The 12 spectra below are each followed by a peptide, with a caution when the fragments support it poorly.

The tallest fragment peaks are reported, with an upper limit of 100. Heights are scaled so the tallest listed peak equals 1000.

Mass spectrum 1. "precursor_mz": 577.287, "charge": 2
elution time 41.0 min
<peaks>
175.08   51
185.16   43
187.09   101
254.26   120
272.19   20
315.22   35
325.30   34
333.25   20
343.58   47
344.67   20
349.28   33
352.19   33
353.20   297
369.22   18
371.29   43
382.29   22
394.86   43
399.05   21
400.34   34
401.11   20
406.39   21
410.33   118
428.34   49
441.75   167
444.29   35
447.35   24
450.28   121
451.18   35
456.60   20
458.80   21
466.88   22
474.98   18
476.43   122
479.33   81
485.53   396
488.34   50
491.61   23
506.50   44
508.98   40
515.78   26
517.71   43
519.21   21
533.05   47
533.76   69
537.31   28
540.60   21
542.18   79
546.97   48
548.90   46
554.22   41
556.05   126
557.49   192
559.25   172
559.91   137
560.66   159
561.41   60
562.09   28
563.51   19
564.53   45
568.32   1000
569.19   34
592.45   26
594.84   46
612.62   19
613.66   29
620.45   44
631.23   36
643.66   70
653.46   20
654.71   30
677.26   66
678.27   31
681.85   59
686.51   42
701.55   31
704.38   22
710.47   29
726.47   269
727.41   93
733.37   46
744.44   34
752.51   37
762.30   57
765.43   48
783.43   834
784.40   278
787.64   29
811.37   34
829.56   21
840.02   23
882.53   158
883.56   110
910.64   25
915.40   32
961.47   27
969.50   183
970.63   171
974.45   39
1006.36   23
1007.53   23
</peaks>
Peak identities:
b2 185.16
b3-H2O 254.26
b3 272.19
y2 349.28
b4-H2O 353.20
b4 371.29
b5-H2O 410.33
b5 428.34
y7++ 441.75
y3 450.28
y3 iso1 451.18
y8-H2O++ 476.43
y8++ 485.53
prec-H2O++ 568.32
b7-H2O 686.51
b7 704.38
y5 726.47
y5 iso1 727.41
y6-H2O 765.43
y6 783.43
y6 iso1 784.40
y7 882.53
y7 iso1 883.56
b9-H2O 961.47
y8 969.50
Best match: ALSVGFETC(+71.04)R
How sure: 0.90
Mods: propionamide on C9
Calculated monoisotopic mass: 1152.5597 Da
Bonds covered: 6 of 9
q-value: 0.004
Protein: CD44 antigen (CD44, Q28284)
Residues: 62-71

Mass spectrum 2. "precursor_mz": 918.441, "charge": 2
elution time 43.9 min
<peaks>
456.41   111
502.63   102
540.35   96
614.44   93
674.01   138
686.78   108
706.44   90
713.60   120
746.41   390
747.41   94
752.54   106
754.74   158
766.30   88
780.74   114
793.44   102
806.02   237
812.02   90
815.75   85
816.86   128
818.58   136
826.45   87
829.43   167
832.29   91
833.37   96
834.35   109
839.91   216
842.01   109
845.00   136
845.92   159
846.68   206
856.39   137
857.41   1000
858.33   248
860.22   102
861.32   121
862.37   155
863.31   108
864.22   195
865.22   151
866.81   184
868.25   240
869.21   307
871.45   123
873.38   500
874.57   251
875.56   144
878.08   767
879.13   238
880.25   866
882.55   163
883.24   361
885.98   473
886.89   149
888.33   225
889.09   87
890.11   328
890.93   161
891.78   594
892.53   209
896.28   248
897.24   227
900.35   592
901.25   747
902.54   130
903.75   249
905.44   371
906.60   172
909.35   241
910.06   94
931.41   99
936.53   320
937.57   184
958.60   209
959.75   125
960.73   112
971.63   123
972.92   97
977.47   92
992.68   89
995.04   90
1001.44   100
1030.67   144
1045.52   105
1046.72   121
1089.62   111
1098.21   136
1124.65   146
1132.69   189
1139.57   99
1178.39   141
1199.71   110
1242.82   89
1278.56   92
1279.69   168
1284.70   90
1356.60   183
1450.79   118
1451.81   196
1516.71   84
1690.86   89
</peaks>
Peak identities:
b7-NH3 540.35
b10-NH3 861.32
y9 901.25
prec-H2O++ 909.35
y10 958.60
y10 iso1 959.75
b12 992.68
y11 1045.52
y12 1132.69
b13 1139.57
y13 1279.69
y16 1450.79
Best match: KGSIGGGFSSGGFSGGSFSR
How sure: 0.35
Could also be: KGSLGGGFSSGGFSGGSFSR (0.35)

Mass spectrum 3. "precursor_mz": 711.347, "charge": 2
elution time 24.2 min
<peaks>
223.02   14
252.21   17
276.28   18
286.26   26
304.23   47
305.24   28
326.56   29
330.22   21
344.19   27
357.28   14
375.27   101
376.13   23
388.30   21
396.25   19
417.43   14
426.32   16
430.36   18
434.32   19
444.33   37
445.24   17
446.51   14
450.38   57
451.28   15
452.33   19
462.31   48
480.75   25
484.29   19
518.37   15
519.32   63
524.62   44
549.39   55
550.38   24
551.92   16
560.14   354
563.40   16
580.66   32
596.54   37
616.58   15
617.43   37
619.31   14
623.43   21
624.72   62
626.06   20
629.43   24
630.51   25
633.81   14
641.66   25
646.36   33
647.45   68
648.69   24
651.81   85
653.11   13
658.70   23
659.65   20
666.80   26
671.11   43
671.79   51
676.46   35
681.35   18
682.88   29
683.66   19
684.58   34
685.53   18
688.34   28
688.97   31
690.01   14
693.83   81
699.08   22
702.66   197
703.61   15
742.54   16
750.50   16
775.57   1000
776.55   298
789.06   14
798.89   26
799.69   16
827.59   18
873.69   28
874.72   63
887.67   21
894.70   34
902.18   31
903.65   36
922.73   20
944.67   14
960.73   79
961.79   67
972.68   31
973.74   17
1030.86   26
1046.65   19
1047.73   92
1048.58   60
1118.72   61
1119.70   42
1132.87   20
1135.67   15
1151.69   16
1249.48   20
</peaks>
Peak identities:
b2-H2O 286.26
b2 304.23
b3 375.27
b3 iso1 376.13
y6++ 388.30
b4-H2O 444.33
y3 450.38
y3 iso1 451.28
b4 462.31
b5 519.32
y4 549.39
y4 iso1 550.38
y10++ 560.14
b6-H2O 629.43
b6 647.45
prec-H2O++ 702.66
y6 775.57
y6 iso1 776.55
y7 903.65
y8 960.73
b9 972.68
b9 iso1 973.74
y9 1047.73
y9 iso1 1048.58
y10 1118.72
y10 iso1 1119.70
Best match: C(+71.04)EASGKPEVQFR
How sure: 0.70

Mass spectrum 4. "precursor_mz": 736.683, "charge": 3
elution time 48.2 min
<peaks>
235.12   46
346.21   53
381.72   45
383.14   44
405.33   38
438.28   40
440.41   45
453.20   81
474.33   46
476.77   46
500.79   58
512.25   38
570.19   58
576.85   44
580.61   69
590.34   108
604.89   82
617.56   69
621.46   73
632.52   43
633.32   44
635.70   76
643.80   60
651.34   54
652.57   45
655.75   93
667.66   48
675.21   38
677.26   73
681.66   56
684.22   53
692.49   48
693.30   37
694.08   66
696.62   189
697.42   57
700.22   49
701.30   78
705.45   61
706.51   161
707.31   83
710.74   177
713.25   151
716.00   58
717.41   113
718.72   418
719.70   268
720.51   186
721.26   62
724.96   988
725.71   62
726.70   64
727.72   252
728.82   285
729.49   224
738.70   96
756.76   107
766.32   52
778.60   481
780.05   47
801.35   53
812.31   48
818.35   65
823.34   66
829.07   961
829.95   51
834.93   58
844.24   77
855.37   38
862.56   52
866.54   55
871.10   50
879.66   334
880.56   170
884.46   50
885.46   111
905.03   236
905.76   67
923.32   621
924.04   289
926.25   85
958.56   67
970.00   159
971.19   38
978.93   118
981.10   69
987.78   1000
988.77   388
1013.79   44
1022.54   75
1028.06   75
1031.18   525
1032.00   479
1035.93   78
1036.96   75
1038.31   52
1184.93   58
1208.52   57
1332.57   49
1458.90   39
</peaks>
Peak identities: -
Best match: no confident match

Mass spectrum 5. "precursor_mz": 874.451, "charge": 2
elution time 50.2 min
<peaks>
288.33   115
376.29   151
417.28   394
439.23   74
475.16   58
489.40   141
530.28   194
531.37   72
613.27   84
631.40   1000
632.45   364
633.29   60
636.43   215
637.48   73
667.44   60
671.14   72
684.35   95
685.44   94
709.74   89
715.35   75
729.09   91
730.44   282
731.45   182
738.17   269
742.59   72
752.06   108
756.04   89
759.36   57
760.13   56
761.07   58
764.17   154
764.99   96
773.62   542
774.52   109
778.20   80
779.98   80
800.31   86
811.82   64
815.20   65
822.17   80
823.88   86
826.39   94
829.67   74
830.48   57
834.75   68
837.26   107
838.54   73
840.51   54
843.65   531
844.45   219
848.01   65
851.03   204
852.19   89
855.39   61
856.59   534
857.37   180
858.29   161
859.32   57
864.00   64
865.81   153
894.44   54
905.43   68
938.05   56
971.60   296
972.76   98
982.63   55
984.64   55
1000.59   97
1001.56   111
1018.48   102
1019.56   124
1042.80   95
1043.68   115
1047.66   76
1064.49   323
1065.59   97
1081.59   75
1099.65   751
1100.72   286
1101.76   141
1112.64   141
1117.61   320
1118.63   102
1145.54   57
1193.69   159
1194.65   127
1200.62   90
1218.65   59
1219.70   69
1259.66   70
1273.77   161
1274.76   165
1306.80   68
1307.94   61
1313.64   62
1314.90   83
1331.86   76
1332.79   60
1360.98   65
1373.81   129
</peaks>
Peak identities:
y2 288.33
y3 417.28
b6 475.16
y4 530.28
y4 iso1 531.37
y5 631.40
y5 iso1 632.45
y6 730.44
y14++ 738.17
b9-H2O 759.36
y15++ 773.62
y7 843.65
b10 905.43
y8 971.60
y8 iso1 972.76
b11 1018.48
y10-H2O 1081.59
y10 1099.65
y10 iso1 1100.72
b12 1117.61
b12 iso1 1118.63
b13-H2O 1200.62
b13 1218.65
y11 1273.77
b14-H2O 1313.64
Best match: TTAGGSC(+71.04)GAQLVTLELR
How sure: 0.75

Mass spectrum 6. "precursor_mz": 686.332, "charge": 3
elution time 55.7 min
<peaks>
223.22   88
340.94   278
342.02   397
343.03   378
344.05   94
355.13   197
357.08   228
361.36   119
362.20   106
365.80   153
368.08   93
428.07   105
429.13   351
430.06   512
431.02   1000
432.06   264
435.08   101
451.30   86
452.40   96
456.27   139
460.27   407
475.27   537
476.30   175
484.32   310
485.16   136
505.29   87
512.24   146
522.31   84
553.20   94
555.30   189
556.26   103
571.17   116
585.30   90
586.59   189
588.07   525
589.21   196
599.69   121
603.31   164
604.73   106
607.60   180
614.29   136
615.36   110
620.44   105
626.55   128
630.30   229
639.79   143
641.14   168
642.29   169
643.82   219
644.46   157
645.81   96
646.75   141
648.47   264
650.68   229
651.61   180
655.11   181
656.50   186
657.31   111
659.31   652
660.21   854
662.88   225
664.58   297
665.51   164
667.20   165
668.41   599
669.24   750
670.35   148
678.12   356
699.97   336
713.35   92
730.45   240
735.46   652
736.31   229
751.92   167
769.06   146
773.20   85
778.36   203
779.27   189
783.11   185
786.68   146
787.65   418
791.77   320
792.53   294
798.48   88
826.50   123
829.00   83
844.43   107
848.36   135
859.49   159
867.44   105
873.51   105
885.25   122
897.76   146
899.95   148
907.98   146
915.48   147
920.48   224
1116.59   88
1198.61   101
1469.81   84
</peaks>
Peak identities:
y3 361.36
y7++ 365.80
a5 456.27
y4 475.27
y4 iso1 476.30
b5 484.32
b5 iso1 485.16
b6 555.30
y6 659.31
b13++ 664.58
b14++ 699.97
y7-NH3 713.35
y7 730.45
b15++ 735.46
y14++ 751.92
y15++ 787.65
b16++ 791.77
y8 859.49
y18++ 907.98
b12 1198.61
b15 1469.81
Best match: LEAAVAEAEQ(+0.98)QGEAALNDAR
How sure: 0.35
Could also be: LEAAVAEAEQQ(+0.98)GEAALNDAR (0.20)

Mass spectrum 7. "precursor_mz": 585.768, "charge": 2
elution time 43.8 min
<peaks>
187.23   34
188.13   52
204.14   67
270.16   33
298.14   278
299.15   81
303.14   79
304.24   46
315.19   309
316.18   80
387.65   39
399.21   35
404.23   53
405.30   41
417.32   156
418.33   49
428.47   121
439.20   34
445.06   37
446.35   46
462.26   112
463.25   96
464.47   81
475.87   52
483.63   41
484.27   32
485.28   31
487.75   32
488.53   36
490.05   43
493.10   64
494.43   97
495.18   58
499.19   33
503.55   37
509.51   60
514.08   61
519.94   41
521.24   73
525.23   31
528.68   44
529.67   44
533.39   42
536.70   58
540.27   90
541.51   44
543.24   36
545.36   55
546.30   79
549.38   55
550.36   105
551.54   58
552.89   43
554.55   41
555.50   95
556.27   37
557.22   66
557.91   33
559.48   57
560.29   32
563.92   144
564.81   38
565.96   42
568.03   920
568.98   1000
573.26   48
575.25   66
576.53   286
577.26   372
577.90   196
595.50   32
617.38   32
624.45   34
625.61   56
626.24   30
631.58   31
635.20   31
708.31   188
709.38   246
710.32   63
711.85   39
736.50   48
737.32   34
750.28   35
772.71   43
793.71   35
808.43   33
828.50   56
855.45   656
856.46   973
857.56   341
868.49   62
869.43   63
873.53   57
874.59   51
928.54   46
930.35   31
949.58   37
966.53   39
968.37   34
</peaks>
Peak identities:
b2-NH3 298.14
y2 303.14
b2 315.19
y3-H2O 399.21
y3 417.32
y3 iso1 418.33
b3 462.26
y4 546.30
prec-H2O++ 577.26
y5 709.38
y5 iso1 710.32
y6 856.46
y6 iso1 857.56
b6 868.49
Best match: WQFYQ(+0.98)NQR
How sure: 0.50
Could also be: WQ(+0.98)FYQNQR (0.40)

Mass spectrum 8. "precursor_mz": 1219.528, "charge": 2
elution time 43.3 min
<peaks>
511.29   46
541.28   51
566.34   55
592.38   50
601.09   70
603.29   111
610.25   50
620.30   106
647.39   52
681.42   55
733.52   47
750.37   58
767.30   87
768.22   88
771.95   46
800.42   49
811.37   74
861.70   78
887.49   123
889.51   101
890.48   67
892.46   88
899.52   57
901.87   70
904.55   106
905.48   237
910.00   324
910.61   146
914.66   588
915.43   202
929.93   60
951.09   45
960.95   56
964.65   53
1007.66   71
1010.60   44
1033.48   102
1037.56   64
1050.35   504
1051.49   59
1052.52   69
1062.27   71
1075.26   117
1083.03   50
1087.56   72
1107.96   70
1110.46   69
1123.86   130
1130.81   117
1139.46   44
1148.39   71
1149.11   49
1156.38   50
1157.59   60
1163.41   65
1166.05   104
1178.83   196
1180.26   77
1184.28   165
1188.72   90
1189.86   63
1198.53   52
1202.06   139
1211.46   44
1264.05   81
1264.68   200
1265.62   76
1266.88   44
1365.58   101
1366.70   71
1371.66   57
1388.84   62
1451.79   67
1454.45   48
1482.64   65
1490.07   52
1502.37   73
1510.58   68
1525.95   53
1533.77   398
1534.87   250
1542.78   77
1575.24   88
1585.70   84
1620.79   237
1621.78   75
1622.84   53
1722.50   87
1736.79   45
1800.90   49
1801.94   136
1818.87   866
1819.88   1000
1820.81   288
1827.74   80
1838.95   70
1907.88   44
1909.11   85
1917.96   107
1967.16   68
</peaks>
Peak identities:
a5 592.38
b5-NH3 603.29
b5 620.30
y13++ 767.30
b7-H2O 800.42
b8-H2O 887.49
y7 890.48
b8 905.48
y16++ 910.00
y8-NH3 1033.48
y8 1050.35
y8 iso1 1051.49
y19++ 1083.03
y10 1264.68
y10 iso1 1265.62
y11 1365.58
y11 iso1 1366.70
b13 1388.84
y13 1533.77
y13 iso1 1534.87
y14 1620.79
y14 iso1 1621.78
y16-H2O 1800.90
y16-NH3 1801.94
y16 1818.87
y16 iso1 1819.88
y17 1917.96
Best match: LC(+57.02)C(+57.02)SVPTSPATTIC(+57.02)SSDKFC(+47.98)R
How sure: 0.85
Mods: carbamidomethylation on C2, carbamidomethylation on C3, carbamidomethylation on C14 and trioxidation on C20
Calculated monoisotopic mass: 2437.0382 Da
Bonds covered: 9 of 20
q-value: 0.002

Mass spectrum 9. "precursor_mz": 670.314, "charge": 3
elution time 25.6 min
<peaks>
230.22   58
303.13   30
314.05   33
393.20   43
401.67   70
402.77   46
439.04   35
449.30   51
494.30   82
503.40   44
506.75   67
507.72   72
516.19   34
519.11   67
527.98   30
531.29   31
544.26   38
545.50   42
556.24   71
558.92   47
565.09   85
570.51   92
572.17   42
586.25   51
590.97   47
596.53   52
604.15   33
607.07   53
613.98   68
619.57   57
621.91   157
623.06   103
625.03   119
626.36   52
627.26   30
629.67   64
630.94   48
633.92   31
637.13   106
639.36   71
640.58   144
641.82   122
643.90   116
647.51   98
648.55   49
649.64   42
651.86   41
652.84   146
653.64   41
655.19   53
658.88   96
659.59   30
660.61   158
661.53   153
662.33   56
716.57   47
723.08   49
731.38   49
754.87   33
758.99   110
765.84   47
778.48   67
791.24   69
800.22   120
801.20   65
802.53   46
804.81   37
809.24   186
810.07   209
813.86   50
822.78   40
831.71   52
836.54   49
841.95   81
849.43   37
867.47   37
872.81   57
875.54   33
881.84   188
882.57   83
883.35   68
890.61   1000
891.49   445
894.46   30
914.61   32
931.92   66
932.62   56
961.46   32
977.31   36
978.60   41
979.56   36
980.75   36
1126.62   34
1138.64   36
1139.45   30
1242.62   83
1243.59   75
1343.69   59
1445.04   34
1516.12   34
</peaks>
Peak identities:
b2 230.22
b3 393.20
y3 449.30
b4 494.30
b5 or y9-NH3++ 565.09
y10++ or b16+++ 621.91
y12++ 723.08
y14-H2O++ or y14-NH3++ 800.22
y6 802.53
y14++ 809.24
y15-H2O++ or y15-NH3++ 881.84
y15++ 890.61
b16++ 931.92
y10 1242.62
y10 iso1 1243.59
y11 1343.69
Best match: TKYTATTPDEVHSEC(+71.04)QK
How sure: 0.90
Mods: propionamide on C15
Calculated monoisotopic mass: 2007.9208 Da
Bonds covered: 9 of 16
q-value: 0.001

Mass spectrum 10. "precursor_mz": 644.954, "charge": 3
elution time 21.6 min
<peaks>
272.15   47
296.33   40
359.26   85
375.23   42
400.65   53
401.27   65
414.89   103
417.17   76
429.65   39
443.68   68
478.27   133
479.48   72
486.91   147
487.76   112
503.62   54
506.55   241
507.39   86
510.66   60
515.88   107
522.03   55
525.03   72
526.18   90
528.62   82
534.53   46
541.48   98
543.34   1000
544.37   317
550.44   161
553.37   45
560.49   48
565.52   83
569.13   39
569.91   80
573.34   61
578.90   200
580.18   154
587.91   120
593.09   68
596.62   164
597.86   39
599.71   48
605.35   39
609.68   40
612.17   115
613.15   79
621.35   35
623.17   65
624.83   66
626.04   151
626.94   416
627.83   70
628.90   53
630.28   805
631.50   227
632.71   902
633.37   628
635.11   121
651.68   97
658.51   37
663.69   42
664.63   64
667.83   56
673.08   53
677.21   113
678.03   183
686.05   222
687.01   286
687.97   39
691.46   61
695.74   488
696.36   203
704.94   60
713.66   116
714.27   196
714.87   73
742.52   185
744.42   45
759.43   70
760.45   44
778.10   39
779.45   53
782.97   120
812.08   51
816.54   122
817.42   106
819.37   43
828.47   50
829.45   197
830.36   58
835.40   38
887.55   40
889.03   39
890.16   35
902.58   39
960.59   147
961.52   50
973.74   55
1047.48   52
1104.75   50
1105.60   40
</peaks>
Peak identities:
y12++ 515.88
b5-NH3 526.18
b13++ or b5 543.34
y14++ 587.91
y20++ 835.40
Best match: MEQPGAAASGAGGGSEEPGGGR as its M+3 isotope
How sure: 0.35

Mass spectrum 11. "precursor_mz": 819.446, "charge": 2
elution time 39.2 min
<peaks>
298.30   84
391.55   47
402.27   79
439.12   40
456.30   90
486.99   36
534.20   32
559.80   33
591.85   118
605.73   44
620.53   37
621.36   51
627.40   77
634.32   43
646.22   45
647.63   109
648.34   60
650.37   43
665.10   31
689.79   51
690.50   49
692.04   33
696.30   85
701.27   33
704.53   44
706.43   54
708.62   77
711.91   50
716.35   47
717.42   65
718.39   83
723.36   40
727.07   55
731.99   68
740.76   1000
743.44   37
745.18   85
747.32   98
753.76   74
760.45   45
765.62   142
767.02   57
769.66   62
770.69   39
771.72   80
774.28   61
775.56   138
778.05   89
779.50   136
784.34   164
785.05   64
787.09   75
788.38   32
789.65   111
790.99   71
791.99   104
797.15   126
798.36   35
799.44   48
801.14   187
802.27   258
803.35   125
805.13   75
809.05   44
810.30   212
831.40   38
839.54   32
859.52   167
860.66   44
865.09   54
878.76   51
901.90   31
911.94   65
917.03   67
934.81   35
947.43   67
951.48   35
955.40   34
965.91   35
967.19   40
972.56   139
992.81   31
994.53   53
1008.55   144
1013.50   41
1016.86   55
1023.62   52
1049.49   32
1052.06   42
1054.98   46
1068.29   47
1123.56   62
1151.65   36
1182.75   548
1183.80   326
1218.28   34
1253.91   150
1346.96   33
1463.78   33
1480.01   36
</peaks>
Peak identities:
y3 402.27
b5 456.30
y10++ 591.85
y11++ 627.40
b7-H2O 648.34
y13++ 740.76
y6-NH3 743.44
y6 760.45
b8 779.50
prec-H2O++ 810.30
y7 859.52
y8 972.56
y10 1182.75
y10 iso1 1183.80
y11 1253.91
b14 1463.78
Best match: ASPEAPLLVNEDVKR
How sure: 0.99
Mods: none
Calculated monoisotopic mass: 1636.8784 Da
Bonds covered: 8 of 14
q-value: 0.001
Protein: Dolichyl-diphosphooligosaccharide--protein glycosyltransferase subunit 1 (RPN1, E2RQ08)
Residues: 24-38

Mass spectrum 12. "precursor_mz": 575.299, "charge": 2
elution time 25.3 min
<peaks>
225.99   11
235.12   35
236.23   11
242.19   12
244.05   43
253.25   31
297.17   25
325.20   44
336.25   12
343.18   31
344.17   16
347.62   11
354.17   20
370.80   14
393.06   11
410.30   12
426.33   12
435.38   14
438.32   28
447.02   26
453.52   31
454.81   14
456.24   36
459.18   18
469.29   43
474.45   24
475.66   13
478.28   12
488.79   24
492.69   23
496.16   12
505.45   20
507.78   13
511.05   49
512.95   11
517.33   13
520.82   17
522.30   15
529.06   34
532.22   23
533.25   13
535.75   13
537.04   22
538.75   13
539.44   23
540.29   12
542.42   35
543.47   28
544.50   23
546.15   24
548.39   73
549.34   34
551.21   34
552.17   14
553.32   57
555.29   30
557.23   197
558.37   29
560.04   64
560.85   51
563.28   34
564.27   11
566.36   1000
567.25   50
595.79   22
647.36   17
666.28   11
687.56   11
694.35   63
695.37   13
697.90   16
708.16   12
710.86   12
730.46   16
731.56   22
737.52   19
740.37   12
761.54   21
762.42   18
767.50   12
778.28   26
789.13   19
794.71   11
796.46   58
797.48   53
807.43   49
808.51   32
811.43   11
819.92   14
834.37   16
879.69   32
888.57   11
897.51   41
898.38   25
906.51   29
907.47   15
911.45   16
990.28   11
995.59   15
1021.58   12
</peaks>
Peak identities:
y2-H2O 235.12
b2 244.05
y2 253.25
b3-H2O 325.20
b3 343.18
y3 354.17
b4-H2O 438.32
b4 456.24
y4 469.29
y6 694.35
y6 iso1 695.37
b7 796.46
y7 807.43
y7 iso1 808.51
b8 897.51
b8 iso1 898.38
y8 906.51
y8 iso1 907.47
Best match: ENVLKPDTPH
How sure: 0.99
Mods: none
Calculated monoisotopic mass: 1148.5826 Da
Bonds covered: 6 of 9
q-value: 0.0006

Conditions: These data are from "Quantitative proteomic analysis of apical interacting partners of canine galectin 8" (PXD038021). In terms of species, the sample is from Canis lupus familiaris. The digestion used trypsin. MS instrument: LTQ Orbitrap Elite | fragmentation: CID. MS2 resolution: low (0.5 m/z tolerance).